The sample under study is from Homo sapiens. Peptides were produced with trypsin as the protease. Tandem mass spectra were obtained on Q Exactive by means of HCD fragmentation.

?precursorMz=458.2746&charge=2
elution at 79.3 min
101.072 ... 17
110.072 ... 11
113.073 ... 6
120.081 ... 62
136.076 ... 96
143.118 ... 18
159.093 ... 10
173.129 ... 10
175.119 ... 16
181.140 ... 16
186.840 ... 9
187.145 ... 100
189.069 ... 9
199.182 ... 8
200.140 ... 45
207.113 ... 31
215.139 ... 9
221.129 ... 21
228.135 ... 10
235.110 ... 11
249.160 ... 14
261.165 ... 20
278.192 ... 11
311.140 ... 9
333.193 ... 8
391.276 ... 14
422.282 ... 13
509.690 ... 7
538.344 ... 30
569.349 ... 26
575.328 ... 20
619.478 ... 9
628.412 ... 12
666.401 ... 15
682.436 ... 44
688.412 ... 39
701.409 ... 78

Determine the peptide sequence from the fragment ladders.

Neutral mass 914.535 Da (precursor m/z 458.2746, 2+).

With water plus a proton (19.018) as the starting point, the y ladder from the C-terminus reads:
y1 181.140: +162.122 = R(+6.02)
y2 278.192: +97.052 = P
y3 391.276: +113.084 = L/I
y4 538.344: +147.068 = F
y5 701.409: +163.065 = Y
From the last y ion to the intact peptide (MH+): 214.13 = a gap consistent with L/I + T

Sequence with mass gaps: [214.13 Da]YFLPR[Label:13C(6)]. L stands for leucine or isoleucine, which have the same mass.

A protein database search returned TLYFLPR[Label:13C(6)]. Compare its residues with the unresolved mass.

214.13: TL, 214.132 by calculation
Peptide mass: 914.532 Da (calculated).

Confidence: 0.99
Peak assignments: [(120.08, "Imm-F"), (136.08, "Imm-Y"), (181.14, "y1"), (187.15, "a2"), (215.14, "b2"), (261.17, "y2-NH3"), (278.19, "y2"), (311.14, "YF internal"), (391.28, "y3"), (538.34, "y4"), (701.41, "y5")]